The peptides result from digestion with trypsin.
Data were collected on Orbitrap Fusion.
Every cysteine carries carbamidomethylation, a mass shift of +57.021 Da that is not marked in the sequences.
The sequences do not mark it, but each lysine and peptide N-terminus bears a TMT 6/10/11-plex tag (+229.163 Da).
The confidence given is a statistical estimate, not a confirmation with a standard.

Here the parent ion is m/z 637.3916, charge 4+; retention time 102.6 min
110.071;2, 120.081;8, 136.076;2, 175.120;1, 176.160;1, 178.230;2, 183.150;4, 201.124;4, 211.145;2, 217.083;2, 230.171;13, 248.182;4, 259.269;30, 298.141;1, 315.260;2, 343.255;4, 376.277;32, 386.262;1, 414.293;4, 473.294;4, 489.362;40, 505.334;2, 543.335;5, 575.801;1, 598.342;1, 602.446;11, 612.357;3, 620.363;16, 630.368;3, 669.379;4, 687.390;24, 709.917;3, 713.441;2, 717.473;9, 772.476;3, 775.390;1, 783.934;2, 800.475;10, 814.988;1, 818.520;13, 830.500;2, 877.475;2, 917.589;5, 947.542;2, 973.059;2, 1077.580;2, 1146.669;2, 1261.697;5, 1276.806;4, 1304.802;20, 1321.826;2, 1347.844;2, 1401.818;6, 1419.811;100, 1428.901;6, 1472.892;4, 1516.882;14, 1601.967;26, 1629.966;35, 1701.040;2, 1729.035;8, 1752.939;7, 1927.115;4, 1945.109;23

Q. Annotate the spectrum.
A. {"y1": 376.277, "y2": 489.362, "y3": 602.446, "y4": 717.473, "y5": 818.520, "y6": 917.589, "b1": 343.255, "b2": 414.293, "b3": 543.335, "b4": 630.368, "b5": 687.390, "b6": 800.475, "b7": 947.542, "b8": 1304.802, "b10": 1516.882, "b11": 1629.966, "b12": 1729.035, "b14": 1945.109, "b14^2": 973.059, "b4-18": 612.357, "b5-18": 669.379, "b9-18": 1401.818, "b14-18": 1927.115, "a1": 315.260, "a6": 772.476, "a8": 1276.806, "a11": 1601.967, "a12": 1701.040, "internal PI-28": 183.150, "internal VT": 201.124, "internal PI": 211.145, "internal ES": 217.083, "internal KD": 473.294, "internal FK": 505.334, "internal FKD": 620.363, "Imm-F": 120.081, "whole tag": 230.171}

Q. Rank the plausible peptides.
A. LAESGIFKDPIVTDILK (high)